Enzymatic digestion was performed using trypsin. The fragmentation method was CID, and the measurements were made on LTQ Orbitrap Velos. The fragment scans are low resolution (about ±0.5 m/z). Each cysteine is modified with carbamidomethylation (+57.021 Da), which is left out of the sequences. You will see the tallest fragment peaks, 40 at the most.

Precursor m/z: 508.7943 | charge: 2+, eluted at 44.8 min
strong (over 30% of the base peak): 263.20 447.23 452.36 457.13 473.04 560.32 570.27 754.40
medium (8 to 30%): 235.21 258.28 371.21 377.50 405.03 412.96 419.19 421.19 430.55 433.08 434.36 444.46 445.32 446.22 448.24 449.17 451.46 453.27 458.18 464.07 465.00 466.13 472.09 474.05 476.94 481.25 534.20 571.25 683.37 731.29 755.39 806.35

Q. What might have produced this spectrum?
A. YVALIPNAR (firm)

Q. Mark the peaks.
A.
ion	m/z
b2	263.20
b4	447.23
y4	457.13
y4 13C	458.18
b5	560.32
y5	570.27
y5 13C	571.25
y6	683.37
y7	754.40
y7 13C	755.39

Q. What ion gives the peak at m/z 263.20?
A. m/z 263.20 represents b2, namely the first 2 residues (YV), charge 1+.